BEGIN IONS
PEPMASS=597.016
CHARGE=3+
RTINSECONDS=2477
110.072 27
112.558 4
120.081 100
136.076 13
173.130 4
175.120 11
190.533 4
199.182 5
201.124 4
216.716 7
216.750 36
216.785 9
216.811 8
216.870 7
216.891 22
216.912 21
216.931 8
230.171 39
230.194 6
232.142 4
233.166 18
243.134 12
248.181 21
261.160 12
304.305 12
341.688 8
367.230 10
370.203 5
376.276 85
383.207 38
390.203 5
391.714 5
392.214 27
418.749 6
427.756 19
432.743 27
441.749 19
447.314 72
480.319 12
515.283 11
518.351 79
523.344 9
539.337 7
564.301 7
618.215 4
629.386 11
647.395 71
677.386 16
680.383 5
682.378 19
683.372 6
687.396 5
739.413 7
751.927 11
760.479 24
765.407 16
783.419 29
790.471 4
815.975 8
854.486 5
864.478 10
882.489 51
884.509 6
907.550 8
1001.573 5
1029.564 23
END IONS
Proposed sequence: (tmt)-HISDTVFLEAAK(tmt) (prob. 99%)
PTMs: a TMT 6/10/11-plex tag on the N-terminus and a TMT 6/10/11-plex tag on K12 | Molecular formula: C76[13C]8H135N17[15N]2O23 | Monoisotopic mass: 1788.0187 Da | Explained intensity: 72% | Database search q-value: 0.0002 | Protein match: Malic enzyme (Me2, A0A0G2K502) | Protein positions: 499-510 | Neutral mass: 1788.026 Da | Residues the ladder does not order: S3-D4
Fragment annotation:
110.072  imm H
120.081  imm F
173.130  IS-CO internal
201.124  IS internal
230.171  intact tag
233.166  FL-CO internal
243.134  LE internal
261.160  FL internal
341.688  b4 2+
367.230  b1
376.276  y1
383.207  b5-H2O 2+
390.203  FLE internal
392.214  b5 2+
432.743  b6-H2O 2+
441.749  b6 2+
447.314  y2
480.319  b2
515.283  b7 2+
518.351  y3
629.386  y4-H2O
647.395  y4
682.378  b4
760.479  y5
765.407  b5-H2O
783.419  b5
864.478  b6-H2O
882.489  b6
907.550  y6
1029.564  b7

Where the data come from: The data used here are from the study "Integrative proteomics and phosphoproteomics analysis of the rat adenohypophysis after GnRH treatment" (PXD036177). Sample origin: Rattus norvegicus. Adenohypophysis lysed in 8 M urea, reduced, alkylated, trypsin digested, TMT labelled, high-pH reverse-phase fractionated, IMAC phosphopeptide enrichment; EASY-nLC 1200 nanoLC coupled to Q Exactive HF-X, DDA, MaxQuant. Recorded for this sample: material: adenohypophysis; multiplexed conditions: negative control and GnRH (gonadorelin) treated. Protease used: trypsin. Fragmentation method: HCD.